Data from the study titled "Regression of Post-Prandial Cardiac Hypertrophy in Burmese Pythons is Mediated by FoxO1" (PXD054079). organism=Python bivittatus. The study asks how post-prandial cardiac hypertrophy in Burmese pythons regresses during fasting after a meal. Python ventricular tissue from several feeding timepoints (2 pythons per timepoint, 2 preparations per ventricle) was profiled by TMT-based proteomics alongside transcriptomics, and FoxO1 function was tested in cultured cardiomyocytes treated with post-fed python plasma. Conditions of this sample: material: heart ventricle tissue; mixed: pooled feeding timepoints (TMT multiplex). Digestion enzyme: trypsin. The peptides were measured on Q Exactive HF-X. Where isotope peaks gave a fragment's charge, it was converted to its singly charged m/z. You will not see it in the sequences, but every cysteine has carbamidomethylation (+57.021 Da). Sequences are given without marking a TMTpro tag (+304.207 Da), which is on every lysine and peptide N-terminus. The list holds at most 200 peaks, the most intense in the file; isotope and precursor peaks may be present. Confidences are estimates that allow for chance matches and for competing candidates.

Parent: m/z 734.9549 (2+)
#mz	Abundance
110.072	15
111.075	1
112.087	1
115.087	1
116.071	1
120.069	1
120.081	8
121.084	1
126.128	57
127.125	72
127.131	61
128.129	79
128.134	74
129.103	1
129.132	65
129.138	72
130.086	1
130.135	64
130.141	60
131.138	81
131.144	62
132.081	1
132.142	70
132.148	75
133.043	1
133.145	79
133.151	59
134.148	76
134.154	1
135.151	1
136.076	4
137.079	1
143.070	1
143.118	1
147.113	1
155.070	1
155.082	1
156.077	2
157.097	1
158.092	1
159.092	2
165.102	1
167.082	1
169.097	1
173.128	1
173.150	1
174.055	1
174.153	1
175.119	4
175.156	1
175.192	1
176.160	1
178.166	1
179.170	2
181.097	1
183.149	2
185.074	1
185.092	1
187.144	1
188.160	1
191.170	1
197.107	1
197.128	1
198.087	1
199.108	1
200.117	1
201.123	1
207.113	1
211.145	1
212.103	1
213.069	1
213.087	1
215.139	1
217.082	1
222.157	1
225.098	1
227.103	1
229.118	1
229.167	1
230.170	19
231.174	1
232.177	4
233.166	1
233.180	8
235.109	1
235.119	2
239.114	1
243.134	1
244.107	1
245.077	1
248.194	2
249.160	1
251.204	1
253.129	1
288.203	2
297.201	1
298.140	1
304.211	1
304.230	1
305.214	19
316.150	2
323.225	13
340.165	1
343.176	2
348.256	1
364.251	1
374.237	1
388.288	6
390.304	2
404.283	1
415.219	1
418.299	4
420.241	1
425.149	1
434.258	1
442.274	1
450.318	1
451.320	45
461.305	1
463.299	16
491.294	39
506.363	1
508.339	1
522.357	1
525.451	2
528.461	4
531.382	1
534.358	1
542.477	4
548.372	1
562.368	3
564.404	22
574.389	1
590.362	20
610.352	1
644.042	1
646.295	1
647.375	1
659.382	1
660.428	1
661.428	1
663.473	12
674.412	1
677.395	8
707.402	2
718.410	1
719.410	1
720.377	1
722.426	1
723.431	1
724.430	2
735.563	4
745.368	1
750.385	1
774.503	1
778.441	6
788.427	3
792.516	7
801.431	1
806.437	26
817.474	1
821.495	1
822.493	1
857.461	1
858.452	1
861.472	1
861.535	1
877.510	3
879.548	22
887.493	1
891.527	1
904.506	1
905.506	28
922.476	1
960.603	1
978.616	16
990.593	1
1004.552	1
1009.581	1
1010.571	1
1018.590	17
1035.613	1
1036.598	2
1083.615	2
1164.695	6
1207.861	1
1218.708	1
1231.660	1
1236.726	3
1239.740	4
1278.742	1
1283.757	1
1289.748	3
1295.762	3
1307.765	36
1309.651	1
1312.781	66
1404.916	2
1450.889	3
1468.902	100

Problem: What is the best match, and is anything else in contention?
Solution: WVSEVIK - very high

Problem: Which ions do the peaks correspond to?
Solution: 451.320 = y1, 564.404 = y2, 663.473 = y3, 792.516 = y4, 879.548 = y5, 978.616 = y6, 491.294 = b1, 590.362 = b2, 677.395 = b3, 806.437 = b4, 905.506 = b5, 1018.590 = b6, 774.503 = y4-H2O, 861.535 = y5-H2O, 960.603 = y6-H2O, 659.382 = b3-H2O, 788.427 = b4-H2O, 887.493 = b5-H2O, 463.299 = a1, 562.368 = a2, 778.441 = a4, 877.510 = a5, 990.593 = a6, 1468.902 = prec, 201.123 = internal EV-CO, 217.082 = internal SE, 229.118 = internal EV, 298.140 = internal VSE-H2O, 316.150 = internal VSE, 415.219 = internal VSEV, 159.092 = W immonium, 305.214 = whole tag, 126.128 = reporter, 127.125 = reporter, 127.131 = reporter, 128.129 = reporter, 128.134 = reporter, 129.132 = reporter, 129.138 = reporter, 130.135 = reporter, 130.141 = reporter, 131.138 = reporter, 131.144 = reporter, 132.142 = reporter, 132.148 = reporter, 133.145 = reporter, 133.151 = reporter, 134.148 = reporter, 134.154 = reporter, 135.151 = reporter

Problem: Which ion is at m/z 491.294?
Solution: It is b1 at m/z 491.294: the first residue (W), charge 1+.

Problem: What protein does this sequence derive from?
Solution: Sulfurtransferase (MPST, A0A9F2PL95), residues 15 to 21.

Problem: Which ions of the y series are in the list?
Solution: y1, y2, y3, y4, y5 and y6.

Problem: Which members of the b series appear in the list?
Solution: b1, b2, b3, b4, b5 and b6.